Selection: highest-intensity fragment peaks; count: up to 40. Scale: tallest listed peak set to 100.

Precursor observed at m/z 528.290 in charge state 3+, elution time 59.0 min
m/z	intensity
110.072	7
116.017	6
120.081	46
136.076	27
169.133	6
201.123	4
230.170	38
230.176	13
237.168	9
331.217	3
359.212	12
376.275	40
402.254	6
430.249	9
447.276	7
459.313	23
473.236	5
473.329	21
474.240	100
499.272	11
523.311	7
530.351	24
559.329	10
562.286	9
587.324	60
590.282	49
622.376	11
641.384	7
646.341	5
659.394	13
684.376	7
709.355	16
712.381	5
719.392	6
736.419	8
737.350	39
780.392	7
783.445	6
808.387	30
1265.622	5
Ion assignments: y1 (376.275), y2 (523.311), b1 (359.212), b2 (474.240), b3 (587.324), b4 (684.376), b5 (783.445), y2-CH4SO (459.313), y3-CH4SO (622.376), y4-CH4SO (736.419), a1 (331.217), a3 (559.329), Imm-Y (136.076), cleaved tag (230.170)
Best match: (tmt)-EDIPVNYM(ox)K(tmt)
Assignment confidence: almost certain
Next best: none in contention
Formula: C65[13C]8H117N13[15N]2O21S
Theoretical neutral mass: 1581.8478 Da
Explained intensity: 49%
Bonds covered: 7 of 8
Organism: Homo sapiens
Observed mass: 1581.848 Da

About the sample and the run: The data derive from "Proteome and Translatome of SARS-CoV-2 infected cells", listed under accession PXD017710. The material is from Homo sapiens. Conditions of this sample: run type: fraction series; material: cells; fraction: 3. Proteolysis was carried out with trypsin. Run on Q Exactive HF, fragmented with HCD.